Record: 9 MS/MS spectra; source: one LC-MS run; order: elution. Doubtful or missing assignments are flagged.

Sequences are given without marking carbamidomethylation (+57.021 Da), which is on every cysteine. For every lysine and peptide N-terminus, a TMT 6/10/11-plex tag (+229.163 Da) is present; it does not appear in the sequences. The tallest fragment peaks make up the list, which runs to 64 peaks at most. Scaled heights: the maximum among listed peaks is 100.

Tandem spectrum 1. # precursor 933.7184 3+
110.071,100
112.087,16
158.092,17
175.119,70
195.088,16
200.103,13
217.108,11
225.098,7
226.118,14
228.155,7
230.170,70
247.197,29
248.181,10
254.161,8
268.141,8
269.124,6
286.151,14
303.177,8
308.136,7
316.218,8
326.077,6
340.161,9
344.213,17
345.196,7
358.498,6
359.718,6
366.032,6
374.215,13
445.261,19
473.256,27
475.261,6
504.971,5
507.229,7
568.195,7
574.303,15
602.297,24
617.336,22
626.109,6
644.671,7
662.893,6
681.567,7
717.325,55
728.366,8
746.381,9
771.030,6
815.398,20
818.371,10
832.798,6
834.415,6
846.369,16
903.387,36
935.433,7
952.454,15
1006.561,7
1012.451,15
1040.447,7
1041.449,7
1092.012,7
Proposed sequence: NEEDEGHSNSS[Phospho]PRHS[Phospho]EAATAQR selected as M+1
Confidence: tentative
Lower-ranked matches: NEEDEGHS[Phospho]NSSPRHS[Phospho]EAATAQR selected as M+1 - speculative; NEEDEGHSNS[Phospho]SPRHS[Phospho]EAATAQR selected as M+1 - speculative
Protein: Heterogeneous nuclear ribonucleoprotein D0 (HNRNPD, Q14103); Taxon: Homo sapiens; Observed mass: 2798.133 Da (M+1 peak)
Identified fragments (top candidate): 110.071 (imm(H)), 112.087 (imm(R-NH3)), 158.092 (y1-NH3), 175.119 (y1), 195.088 (int. GH), 200.103 (int. AQ), 225.098 (int. HS), 230.170 (cleaved tag), 254.161 (int. PR), 286.151 (y2-NH3), 303.177 (y2), 316.218 (a1), 344.213 (b1), 374.215 (y3), 445.261 (a2), 473.256 (b2), 475.261 (y4), 574.303 (a3), 602.297 (b3), 617.336 (y6), 717.325 (b4), 728.366 (y7-H2O), 746.381 (y7), 815.398 (y8-H3PO4), 818.371 (a5), 846.369 (b5), 903.387 (b6), 952.454 (y9-H3PO4), 1012.451 (a7), 1040.447 (b7), 1041.449 (b7 13C)

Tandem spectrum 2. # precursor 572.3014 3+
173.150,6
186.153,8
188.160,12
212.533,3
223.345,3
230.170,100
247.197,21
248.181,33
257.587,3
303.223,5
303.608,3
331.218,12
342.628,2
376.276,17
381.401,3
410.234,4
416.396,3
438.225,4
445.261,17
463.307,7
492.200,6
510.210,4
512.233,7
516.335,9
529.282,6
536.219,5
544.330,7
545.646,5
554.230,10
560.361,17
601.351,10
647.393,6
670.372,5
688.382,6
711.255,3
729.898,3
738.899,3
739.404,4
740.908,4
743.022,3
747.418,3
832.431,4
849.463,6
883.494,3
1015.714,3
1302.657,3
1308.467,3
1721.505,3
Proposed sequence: TNVGSSGRS[Phospho]PSK
Confidence: tentative
Lower-ranked matches: TNVGSS[Phospho]GRSPSK - tentative
Protein: Protein transport protein Sec61 subunit beta (SEC61B, P60468); Taxon: Homo sapiens; Observed mass: 1713.882 Da
Identified fragments (top candidate): 230.170 (cleaved tag), 303.223 (a1), 331.218 (b1), 376.276 (y1), 445.261 (b2), 463.307 (y2), 516.335 (a3), 529.282 (b9-H3PO4²⁺), 544.330 (b3), 560.361 (y3), 601.351 (b4), 670.372 (b5-H2O), 688.382 (b5), 832.431 (b7)

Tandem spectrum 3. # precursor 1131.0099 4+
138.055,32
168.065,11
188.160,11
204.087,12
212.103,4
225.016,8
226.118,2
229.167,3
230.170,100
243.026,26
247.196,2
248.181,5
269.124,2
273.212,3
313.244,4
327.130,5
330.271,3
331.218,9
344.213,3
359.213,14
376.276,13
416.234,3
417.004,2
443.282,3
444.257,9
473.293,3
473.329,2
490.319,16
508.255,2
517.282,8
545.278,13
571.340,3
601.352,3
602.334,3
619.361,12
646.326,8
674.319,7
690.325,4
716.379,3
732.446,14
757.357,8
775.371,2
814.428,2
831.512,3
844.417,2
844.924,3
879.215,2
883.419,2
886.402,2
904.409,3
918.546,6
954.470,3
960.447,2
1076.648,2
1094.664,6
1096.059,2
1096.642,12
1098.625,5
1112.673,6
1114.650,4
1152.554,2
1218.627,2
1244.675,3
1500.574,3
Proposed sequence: EGEETEGS[Phospho]EEDDKENDKT[Phospho]EEM[Oxidation]PNDSVLENK selected as M+2
Confidence: fair
Lower-ranked matches: EGEETEGS[Phospho]EEDDKEN[Deamidated]DKT[Phospho]EEM[Oxidation]PNDSVLENK selected as M+1 - speculative
Protein: Nuclear autoantigenic sperm protein (NASP, P49321); Taxon: Homo sapiens; Observed mass: 4520.010 Da (M+2 peak)
Identified fragments (top candidate): 230.170 (cleaved tag), 327.130 (int. PND), 331.218 (a1), 359.213 (b1), 376.276 (y1), 416.234 (b2), 473.293 (y2-NH3), 490.319 (y2), 545.278 (b3), 601.352 (y3-H2O), 602.334 (y3-NH3), 619.361 (y3), 646.326 (a4), 674.319 (b4), 716.379 (int. DKEN), 732.446 (y4), 757.357 (b5-H2O), 775.371 (b5), 831.512 (y5), 886.402 (b6-H2O), 904.409 (b6), 918.546 (y6), 1244.675 (y9)

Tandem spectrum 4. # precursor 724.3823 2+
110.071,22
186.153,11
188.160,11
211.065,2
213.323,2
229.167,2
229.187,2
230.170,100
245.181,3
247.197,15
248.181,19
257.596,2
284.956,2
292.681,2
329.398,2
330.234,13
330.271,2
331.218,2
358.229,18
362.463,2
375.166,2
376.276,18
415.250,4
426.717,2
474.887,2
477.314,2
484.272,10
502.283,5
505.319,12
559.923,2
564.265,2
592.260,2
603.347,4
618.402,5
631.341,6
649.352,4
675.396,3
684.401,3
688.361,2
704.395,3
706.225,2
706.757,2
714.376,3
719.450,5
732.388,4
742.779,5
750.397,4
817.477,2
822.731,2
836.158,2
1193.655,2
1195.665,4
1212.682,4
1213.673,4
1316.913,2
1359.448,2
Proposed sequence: QGSFT[Phospho]IEK
Confidence: fair
Lower-ranked matches: QGS[Phospho]FTIEK - speculative
Protein: Centrosomal protein of 170 kDa (CEP170, Q5SW79); Taxon: Homo sapiens; Observed mass: 1446.750 Da
Identified fragments (top candidate): 230.170 (cleaved tag), 330.234 (a1), 358.229 (b1), 376.276 (y1), 415.250 (b2), 484.272 (b3-H2O), 502.283 (b3), 505.319 (y2), 618.402 (y3), 631.341 (b4-H2O), 649.352 (b4), 675.396 (precursor-H3PO4²⁺), 732.388 (b5-H3PO4)

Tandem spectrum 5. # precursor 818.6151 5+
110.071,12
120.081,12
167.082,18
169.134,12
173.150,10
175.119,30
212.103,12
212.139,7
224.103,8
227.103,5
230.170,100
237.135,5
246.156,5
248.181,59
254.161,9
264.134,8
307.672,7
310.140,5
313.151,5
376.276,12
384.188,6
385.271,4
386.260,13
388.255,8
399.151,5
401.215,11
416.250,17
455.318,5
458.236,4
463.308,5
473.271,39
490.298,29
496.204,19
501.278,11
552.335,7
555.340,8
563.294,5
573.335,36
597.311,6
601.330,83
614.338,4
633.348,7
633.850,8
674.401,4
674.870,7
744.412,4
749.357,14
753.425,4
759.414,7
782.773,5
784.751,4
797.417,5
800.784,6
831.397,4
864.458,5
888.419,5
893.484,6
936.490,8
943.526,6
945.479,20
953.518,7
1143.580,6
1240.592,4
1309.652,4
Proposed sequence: WGQPPS[Phospho]PTPVPRPPDADPNTPS[Phospho]PKPLEGRPER selected as M+1
Confidence: tentative
Lower-ranked matches: WGQPPS[Phospho]PTPVPRPPDADPNT[Phospho]PSPKPLEGRPER selected as M+1 - speculative; WGQPPSPT[Phospho]PVPRPPDADPNTPS[Phospho]PKPLEGRPER selected as M+1 - speculative; WGQPPS[Phospho]PT[Phospho]PVPRPPDADPNTPSPKPLEGRPER selected as M+1 - speculative
Protein: Chromodomain-helicase-DNA-binding protein 4 (CHD4, Q14839); Taxon: Homo sapiens; Observed mass: 4088.039 Da (M+1 peak)
Identified fragments (top candidate): 175.119 (y1), 230.170 (cleaved tag), 307.672 (y5²⁺), 310.140 (int. PPD), 313.151 (int. PNT), 384.188 (y3-NH3), 388.255 (a1), 399.151 (int. PDAD), 401.215 (y3), 416.250 (b1), 473.271 (b2), 496.204 (int. PPDAD), 563.294 (int. PRPPD), 573.335 (a3), 597.311 (y5-NH3), 601.330 (b3), 614.338 (y5), 864.458 (b6-H3PO4), 936.490 (y8-NH3), 943.526 (y15-H3PO4²⁺), 953.518 (y8), 1309.652 (y21-NH3²⁺)

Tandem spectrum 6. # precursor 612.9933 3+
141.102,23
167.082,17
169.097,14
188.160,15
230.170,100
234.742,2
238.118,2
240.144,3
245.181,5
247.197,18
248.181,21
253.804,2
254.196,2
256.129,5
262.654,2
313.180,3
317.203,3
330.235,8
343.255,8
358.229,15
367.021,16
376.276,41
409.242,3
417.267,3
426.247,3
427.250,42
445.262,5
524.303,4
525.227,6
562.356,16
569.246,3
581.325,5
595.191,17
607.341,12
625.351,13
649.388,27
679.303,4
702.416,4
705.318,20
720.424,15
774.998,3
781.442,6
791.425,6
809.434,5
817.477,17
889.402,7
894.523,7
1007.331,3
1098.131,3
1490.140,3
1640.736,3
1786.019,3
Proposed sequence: QS[Phospho]PTPSLPASWK
Confidence: firm
Lower-ranked matches: none close
Protein: Synaptopodin-2 (SYNPO2, Q9UMS6); Taxon: Homo sapiens; Observed mass: 1835.958 Da
Identified fragments: 141.102 (int. PA-CO), 169.097 (int. PA), 230.170 (cleaved tag), 238.118 (int. PAS-H2O), 256.129 (int. PAS), 330.235 (a1), 358.229 (b1), 376.276 (y1), 409.242 (y5²⁺), 427.250 (b2-H3PO4), 524.303 (b3-H3PO4), 525.227 (b2), 562.356 (y2), 625.351 (b4-H3PO4), 649.388 (y3), 702.416 (y4-H2O), 705.318 (b4-H2O), 720.424 (y4), 809.434 (b6-H3PO4), 817.477 (y5), 889.402 (b6-H2O)

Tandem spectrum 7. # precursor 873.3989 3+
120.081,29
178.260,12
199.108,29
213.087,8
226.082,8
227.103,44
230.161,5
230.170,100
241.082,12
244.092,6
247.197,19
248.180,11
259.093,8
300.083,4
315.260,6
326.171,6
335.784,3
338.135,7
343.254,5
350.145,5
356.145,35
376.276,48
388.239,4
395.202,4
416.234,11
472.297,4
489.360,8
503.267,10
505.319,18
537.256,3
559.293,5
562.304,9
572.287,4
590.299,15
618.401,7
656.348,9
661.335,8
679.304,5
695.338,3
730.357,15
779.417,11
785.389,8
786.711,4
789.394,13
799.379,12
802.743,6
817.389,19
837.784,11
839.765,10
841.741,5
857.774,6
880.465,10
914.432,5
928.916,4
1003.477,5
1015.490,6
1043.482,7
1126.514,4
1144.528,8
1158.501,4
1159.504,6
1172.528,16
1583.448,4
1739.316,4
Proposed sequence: GESSASS[Phospho]PEEPEEITCLEK selected as M+1
Confidence: tentative
Lower-ranked matches: GESSAS[Phospho]SPEEPEEITCLEK selected as M+1 - tentative
Protein: A-kinase anchor protein 12 (AKAP12, Q02952); Taxon: Homo sapiens; Observed mass: 2617.175 Da (M+1 peak)
Identified fragments (top candidate): 230.170 (cleaved tag), 338.135 (int. PEE-H2O), 356.145 (int. PEE), 376.276 (y1), 388.239 (a2), 416.234 (b2), 503.267 (b3), 505.319 (y2), 562.304 (a4), 572.287 (b4-H2O), 590.299 (b4), 618.401 (y3), 661.335 (b5), 730.357 (b6-H2O), 817.389 (b7-H3PO4), 1043.482 (b9-H3PO4), 1172.528 (b10-H3PO4)

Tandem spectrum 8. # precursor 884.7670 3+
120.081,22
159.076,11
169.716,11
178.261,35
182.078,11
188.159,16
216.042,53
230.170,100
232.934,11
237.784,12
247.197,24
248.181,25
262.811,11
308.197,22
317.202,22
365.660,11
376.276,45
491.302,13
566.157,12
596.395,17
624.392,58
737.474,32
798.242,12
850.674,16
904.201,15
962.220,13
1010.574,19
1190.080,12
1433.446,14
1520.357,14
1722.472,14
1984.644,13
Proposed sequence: SPPLIGSESAYESFLS[Phospho]ADDK selected as M+1
Confidence: tentative
Lower-ranked matches: SPPLIGSESAY[Phospho]ESFLSADDK selected as M+1 - speculative; SPPLIGSESAYES[Phospho]FLSADDK selected as M+1 - speculative; SPPLIGSES[Phospho]AYESFLSADDK selected as M+1 - speculative
Protein: Microtubule-associated protein 1B (MAP1B, P46821); Taxon: Homo sapiens; Observed mass: 2651.279 Da (M+1 peak)
Identified fragments (top candidate): 120.081 (imm(F)), 230.170 (cleaved tag), 308.197 (int. PPL), 317.202 (b1), 376.276 (y1), 491.302 (y2), 596.395 (a4), 624.392 (b4), 737.474 (b5), 1010.574 (b8)

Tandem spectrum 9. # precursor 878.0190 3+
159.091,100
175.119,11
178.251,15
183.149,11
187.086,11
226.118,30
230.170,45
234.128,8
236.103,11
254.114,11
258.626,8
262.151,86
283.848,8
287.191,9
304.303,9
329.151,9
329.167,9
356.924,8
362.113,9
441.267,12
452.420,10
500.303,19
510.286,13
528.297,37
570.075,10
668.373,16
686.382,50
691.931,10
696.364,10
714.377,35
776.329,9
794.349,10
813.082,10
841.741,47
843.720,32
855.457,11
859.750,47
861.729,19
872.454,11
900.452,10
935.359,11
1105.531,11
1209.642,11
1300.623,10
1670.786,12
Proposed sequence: GPGSWWT[Phospho]STESLCSNAS[Phospho]GDSR selected as M+1
Confidence: speculative
Lower-ranked matches: GPGSWWT[Phospho]STESLCS[Phospho]NASGDSR selected as M+1 - speculative; GPGSWWTS[Phospho]TESLCSNAS[Phospho]GDSR selected as M+1 - speculative; GPGSWWTS[Phospho]TESLCS[Phospho]NASGDSR selected as M+1 - speculative
Observed mass: 2631.035 Da (M+1 peak)
Identified fragments (top candidate): 159.091 (imm(W)), 175.119 (y1), 230.170 (cleaved tag), 262.151 (y2), 287.191 (b1), 362.113 (int. CSN), 441.267 (b3), 500.303 (a4), 510.286 (b4-H2O), 528.297 (b4), 686.382 (a5), 696.364 (b5-H2O), 714.377 (b5), 872.454 (a6), 900.452 (b6), 935.359 (y9-H3PO4), 1300.623 (b10-H3PO4)

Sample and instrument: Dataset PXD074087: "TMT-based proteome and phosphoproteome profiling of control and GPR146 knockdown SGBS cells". Source organism: Homo sapiens. Sample details: strain: SGBS; material: preadipocyte cells; extract: TiO2-enriched phosphopeptides; multiplexed conditions: control and GPR146 knockdown, 3 replicates each. The protein sample was treated with trypsin for digestion. Fragmentation: HCD; instrument: Orbitrap Fusion Lumos.